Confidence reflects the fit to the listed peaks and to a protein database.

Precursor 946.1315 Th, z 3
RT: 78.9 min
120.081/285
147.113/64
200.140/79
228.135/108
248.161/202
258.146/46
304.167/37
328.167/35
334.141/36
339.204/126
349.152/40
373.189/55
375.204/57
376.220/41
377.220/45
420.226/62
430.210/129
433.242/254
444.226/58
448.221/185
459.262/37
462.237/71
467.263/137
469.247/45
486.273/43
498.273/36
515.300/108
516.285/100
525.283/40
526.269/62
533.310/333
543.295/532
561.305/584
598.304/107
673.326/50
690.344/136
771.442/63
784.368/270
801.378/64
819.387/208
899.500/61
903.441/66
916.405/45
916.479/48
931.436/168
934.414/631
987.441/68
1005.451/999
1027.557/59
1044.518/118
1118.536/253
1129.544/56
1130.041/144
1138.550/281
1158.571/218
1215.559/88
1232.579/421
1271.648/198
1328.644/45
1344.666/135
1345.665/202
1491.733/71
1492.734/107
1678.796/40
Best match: LGSFGVPLQQMGEFLNLADEQEGQTK
Posterior probability: 99%
PTMs: none
Formula: C124H194N32O42S
Calculated monoisotopic mass: 2835.3749 Da
Error: -0.8 ppm
Explained intensity: 78%
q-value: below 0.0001
Precursor neutral mass: 2835.373 Da
Order taken from the database: L1-S3, F4-G5, P7-L8, G12-E13, Q21-E22
Assignments: y9 1005.451, y8 934.414, b6 561.305, b6-18 543.295, y11 1232.579, a6 533.310, imm F 120.081, y20(2+) 1138.550, y4 433.242, y10 1118.536, y7 819.387, y12 1345.665, y2 248.161, y20-17(2+) 1130.041, internal PLQQ 467.263, y6 690.344, b13 1344.666, internal PLQ 339.204, internal LN 228.135, internal PLQQM 598.304, y13 1492.734, y11-17 1215.559, internal LN-28 200.140, b14 1491.733, b5 462.237, y9-18 987.441, y1 147.113, y7-18 801.378, b8 771.442, b9 899.500, b10 1027.557, b5-18 444.226, internal FLN 375.204, y20-18(2+) 1129.544, b3 258.146, y12-17 1328.644, y8-18 916.405, y3 376.220, y15 1678.796, internal GSFG 349.152, internal FGV 304.167, internal GEF 334.141

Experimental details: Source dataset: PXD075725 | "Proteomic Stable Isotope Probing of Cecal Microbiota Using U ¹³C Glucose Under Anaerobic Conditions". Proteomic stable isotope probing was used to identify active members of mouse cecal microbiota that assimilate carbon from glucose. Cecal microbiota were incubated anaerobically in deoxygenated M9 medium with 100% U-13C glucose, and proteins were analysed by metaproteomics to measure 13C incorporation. Proteins were cut into peptides with trypsin. These are HCD spectra acquired on Orbitrap Fusion Lumos.